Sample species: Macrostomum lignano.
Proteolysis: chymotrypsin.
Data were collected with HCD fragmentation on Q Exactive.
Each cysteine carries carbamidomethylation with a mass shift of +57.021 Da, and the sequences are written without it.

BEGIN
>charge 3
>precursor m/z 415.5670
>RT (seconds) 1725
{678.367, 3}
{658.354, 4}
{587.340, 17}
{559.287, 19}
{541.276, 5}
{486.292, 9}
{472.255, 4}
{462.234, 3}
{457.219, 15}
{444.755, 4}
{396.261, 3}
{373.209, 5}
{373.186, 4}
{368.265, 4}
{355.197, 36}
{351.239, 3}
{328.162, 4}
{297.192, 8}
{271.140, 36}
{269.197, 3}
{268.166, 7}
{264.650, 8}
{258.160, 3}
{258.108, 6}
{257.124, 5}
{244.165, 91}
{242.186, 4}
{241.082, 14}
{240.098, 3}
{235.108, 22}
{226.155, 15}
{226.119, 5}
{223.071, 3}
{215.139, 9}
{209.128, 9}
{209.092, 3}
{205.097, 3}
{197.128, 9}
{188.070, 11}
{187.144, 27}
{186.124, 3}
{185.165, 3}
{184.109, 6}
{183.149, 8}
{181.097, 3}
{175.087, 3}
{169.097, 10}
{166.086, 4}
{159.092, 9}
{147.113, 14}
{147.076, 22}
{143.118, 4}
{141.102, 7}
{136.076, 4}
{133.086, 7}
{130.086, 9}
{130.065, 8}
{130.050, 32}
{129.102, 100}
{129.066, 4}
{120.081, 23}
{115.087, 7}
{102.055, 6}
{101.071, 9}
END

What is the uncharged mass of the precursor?
In daltons, 1243.679, from (m/z − 1.00728) × 3.

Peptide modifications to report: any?
Modifications to report: none.

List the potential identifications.
* DFKPAVTIEPK - confident

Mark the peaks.
imm. E 102.055
imm. F 120.081
y1-18 129.102
y1-17 130.086
y1 147.113
y2-18 226.155
a2 235.108
y2 244.165
internal PAV 268.166
b5-18^2+ 271.140
internal KPA 297.192
y3-18 355.197
b3-18 373.186
y3 373.209
internal KPAV 396.261
y4 486.292
b5-18 541.276
b5 559.287
y5 587.340
b6 658.354

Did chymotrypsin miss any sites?
Uncut after F2; total 1.

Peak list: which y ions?
y1, y2, y3, y4 and y5.

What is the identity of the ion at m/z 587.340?
It is y5 at m/z 587.340: the last 5 residues (TIEPK), charge 1+.